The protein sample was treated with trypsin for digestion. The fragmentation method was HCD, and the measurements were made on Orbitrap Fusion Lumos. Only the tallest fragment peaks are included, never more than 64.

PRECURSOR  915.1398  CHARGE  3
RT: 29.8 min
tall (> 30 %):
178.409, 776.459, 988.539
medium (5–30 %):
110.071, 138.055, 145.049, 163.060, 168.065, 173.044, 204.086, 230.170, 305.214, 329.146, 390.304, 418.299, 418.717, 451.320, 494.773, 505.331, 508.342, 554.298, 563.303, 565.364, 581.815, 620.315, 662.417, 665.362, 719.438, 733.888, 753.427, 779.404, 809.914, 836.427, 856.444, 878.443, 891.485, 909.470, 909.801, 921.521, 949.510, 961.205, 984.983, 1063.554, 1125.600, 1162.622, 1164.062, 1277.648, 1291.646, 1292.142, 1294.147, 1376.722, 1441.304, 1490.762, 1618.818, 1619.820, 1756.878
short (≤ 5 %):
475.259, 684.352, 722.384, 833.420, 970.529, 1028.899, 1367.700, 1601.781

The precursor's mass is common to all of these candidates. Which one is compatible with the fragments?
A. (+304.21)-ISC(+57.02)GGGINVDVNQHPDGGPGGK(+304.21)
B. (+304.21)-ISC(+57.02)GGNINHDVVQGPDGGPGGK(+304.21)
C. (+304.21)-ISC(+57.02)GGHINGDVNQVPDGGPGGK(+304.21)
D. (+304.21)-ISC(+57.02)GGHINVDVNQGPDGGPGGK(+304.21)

Choice A, (+304.21)-ISC(+57.02)GGGINVDVNQHPDGGPGGK(+304.21).

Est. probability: 99%
Fragment ions:
* 110.071 = Imm-H
* 305.214 = whole tag
* 329.146 = internal NVD
* 390.304 = a1
* 418.299 = b1
* 451.320 = y1
* 494.773 = y8^2+
* 505.331 = b2
* 508.342 = y2
* 554.298 = y9-18^2+
* 563.303 = y9^2+
* 565.364 = y3
* 662.417 = y4
* 665.362 = b3
* 684.352 = y11^2+
* 719.438 = y5
* 722.384 = b4
* 733.888 = y12^2+
* 776.459 = y6
* 779.404 = b5
* 836.427 = b6
* 878.443 = b14^2+
* 891.485 = y7
* 909.470 = prec-17^3+
* 909.801 = prec-17^3+ iso1
* 921.521 = a7
* 949.510 = b7
* 970.529 = y8-18
* 988.539 = y8
* 1063.554 = b8
* 1125.600 = y9
* 1162.622 = b9
* 1277.648 = b10
* 1367.700 = y11
* 1376.722 = b11
* 1490.762 = b12
* 1601.781 = b13-17
* 1618.818 = b13
* 1619.820 = b13 iso1